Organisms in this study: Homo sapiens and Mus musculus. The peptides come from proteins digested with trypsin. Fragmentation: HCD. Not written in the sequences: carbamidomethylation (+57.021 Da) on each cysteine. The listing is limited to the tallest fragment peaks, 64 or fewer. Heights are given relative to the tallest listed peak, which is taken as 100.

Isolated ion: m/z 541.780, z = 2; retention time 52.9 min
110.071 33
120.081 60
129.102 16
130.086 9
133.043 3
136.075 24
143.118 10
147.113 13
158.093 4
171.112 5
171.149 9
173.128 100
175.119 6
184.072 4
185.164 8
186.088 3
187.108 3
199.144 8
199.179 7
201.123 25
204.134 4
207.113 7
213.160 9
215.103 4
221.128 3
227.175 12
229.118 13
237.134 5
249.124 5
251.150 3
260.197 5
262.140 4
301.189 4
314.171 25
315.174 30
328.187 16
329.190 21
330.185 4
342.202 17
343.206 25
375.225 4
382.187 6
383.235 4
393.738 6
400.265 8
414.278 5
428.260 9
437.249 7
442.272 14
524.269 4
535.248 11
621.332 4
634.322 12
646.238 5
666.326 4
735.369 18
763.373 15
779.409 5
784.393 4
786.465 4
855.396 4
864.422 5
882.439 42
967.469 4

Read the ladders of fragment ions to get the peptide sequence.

Given a precursor m/z of 541.780 and a charge of 2+, the neutral mass equals 1081.545 Da.

The y series is read from the C-terminus and starts from water plus a proton (19.018):
y1 147.113: +128.095 = K
y2 262.140: +115.027 = D
y3 375.225: +113.085 = L/I
y4 535.248: +160.023 = C(+57.02)
y5 634.322: +99.074 = V
y6 735.369: +101.047 = T
y7 882.439: +147.070 = F
Last y ion to whole peptide (MH+): 200.11 = a mass that would fit L/I + S, or T + V

Reading, N- to C-terminus: <gap 200.11>FTVCLDK (unresolved stretches are given as masses). L = Leu or Ile.

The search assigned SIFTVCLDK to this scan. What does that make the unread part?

- SI: calculated 200.116, observed 200.11
Peptide mass: 1081.548 Da (calculated).

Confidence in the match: 0.99
Fragment ions: y1 +K = 147.113; y2 +D = 262.140; y3 +L = 375.225; y4 +C = 535.248; y5 +V = 634.322; y6 +T = 735.369; y7 +F = 882.439; b2 +SI = 201.123; y1-H2O = 129.102; y1-NH3 = 130.086; y7-H2O = 864.422; b3-H2O = 330.185; a2 = 173.128; immonium F = 120.081; immonium C(cam) = 133.043